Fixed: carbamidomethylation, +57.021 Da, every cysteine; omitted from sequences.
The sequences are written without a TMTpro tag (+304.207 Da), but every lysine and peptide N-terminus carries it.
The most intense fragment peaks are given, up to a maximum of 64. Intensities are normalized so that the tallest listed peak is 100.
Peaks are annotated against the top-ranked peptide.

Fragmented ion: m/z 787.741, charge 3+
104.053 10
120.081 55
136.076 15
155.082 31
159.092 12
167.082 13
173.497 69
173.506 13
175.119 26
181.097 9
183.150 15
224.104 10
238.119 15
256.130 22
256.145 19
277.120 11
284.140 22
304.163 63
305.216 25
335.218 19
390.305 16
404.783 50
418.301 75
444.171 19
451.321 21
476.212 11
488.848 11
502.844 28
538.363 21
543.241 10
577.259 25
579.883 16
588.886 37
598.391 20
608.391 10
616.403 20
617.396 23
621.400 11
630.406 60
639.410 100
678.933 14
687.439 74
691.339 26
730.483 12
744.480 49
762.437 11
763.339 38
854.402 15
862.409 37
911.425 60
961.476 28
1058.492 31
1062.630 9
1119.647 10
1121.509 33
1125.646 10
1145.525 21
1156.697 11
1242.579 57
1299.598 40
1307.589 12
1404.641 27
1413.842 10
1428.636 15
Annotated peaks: {"175.119": "y1", "691.339": "y6", "854.402": "y7", "911.425": "y8", "1058.492": "y9", "1145.525": "y10", "1242.579": "y11", "1299.598": "y12", "1428.636": "y13", "418.301": "b1", "616.403": "b3", "687.439": "b4", "1062.630": "b7", "1119.647": "b8", "598.391": "b3-H2O", "390.305": "a1", "120.081": "imm(F)", "136.076": "imm(Y)", "305.216": "whole tag"}
Best hit: LPTAVFEGPSFGYTEQSAR
Certainty: 99%
Alternatives: none found
PTMs: only the fixed ones; Elemental formula: C101[13C]7H162N24[15N]2O33; Theoretical neutral mass: 2360.1973 Da; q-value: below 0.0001; Order taken from the database: P2-T3, V5-F6, T14-A18

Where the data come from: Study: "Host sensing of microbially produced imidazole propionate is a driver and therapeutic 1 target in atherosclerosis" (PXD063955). Organism: Mus musculus. Digestion enzyme: trypsin. The fragmentation method was HCD, and the measurements were made on Orbitrap Fusion.